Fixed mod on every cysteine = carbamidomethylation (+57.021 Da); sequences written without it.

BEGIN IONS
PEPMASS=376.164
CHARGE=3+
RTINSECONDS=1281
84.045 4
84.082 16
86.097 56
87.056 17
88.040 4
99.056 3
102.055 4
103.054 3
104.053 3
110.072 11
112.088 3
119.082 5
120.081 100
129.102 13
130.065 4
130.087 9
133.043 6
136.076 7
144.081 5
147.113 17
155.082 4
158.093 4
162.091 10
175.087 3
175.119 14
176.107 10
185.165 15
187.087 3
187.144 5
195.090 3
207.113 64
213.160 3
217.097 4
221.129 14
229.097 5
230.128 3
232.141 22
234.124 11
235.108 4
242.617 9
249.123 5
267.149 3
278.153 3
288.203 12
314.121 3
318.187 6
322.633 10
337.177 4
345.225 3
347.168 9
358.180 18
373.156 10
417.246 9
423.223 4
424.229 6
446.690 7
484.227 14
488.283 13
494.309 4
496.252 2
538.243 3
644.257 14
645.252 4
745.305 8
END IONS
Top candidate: SFFTCHDGR
Probability correct: 99%
Elemental formula: C48H67N15O15S | Calculated monoisotopic mass: 1125.4662 Da | Intensity explained: 50% | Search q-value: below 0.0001
Peak annotations: 88.040: immonium D, 110.072: immonium H, 112.088: immonium R-NH3, 120.081: immonium F, 133.043: immonium C(cam), 158.093: y1-NH3, 175.119: y1, 207.113: a2, 217.097: b2-H2O, 221.129: internal FT-CO, 232.141: y2, 235.108: b2, 242.617: y4 2+, 249.123: internal FT, 314.121: y5-NH3 2+, 322.633: y5 2+, 347.168: y3, 373.156: y6 2+, 446.690: y7 2+, 484.227: y4, 644.257: y5, 745.305: y6

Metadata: Digested with trypsin. Note that fragmentation was by HCD.